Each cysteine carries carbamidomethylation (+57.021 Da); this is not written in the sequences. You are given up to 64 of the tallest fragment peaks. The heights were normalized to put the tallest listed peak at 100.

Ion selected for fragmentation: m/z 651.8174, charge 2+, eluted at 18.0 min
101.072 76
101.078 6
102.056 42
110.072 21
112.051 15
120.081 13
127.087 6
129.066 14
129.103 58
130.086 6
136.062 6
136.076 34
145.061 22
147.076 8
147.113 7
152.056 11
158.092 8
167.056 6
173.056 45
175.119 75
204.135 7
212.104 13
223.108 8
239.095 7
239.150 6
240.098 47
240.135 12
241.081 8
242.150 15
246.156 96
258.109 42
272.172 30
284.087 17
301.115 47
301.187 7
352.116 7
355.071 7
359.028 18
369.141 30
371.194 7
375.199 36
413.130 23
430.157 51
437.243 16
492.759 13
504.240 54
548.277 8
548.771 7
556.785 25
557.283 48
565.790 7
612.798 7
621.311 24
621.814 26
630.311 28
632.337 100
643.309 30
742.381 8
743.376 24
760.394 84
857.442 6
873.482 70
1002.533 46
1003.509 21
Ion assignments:
mz,ion
175.119,y1 +R
246.156,y2 +A
375.199,y3 +E
504.240,y4 +E
632.337,y5 +K
760.394,y6 +Q
873.482,y7 +L
437.243,y7²⁺
565.790,y9²⁺ +QE
173.056,b1 +(+43.01)-E
301.115,b2 +Q
430.157,b3 +E
158.092,y1-NH3
742.381,y6-H2O
743.376,y6-NH3
492.759,y8-H2O²⁺
556.785,y9-H2O²⁺
557.283,y9-NH3²⁺
284.087,b2-NH3
413.130,b3-NH3
145.061,a1
643.309,prec-NH3²⁺
240.098,int. QE-H2O
242.150,int. LQ
258.109,int. QE
371.194,int. QEL
101.072,imm Q
102.056,imm E
Candidate peptides:
1) (+43.01)-EQELQKEEAR (confidence 99%)
Mods: carbamylation on the N-terminus | Formula: C52H87N17O22 | Calculated mass: 1301.6212 Da | Mass error: -0.7 ppm | Share of listed intensity explained: 68% | Bonds covered: 9 of 9 | From protein: Spectrin alpha chain, erythrocytic 1 (SPTA1, P02549) | Location: 2142-2151 | Taxon: Homo sapiens

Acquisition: This sample is of Homo sapiens origin. Conditions of this sample: material: lung tissue; clinical group: adjacent non-tumor lung; method: label-free LC-MS/MS, Q Exactive, basic reversed-phase fractionation; fraction: bRPLC fraction 05. The digesting enzyme was trypsin. Fragmentation method: HCD.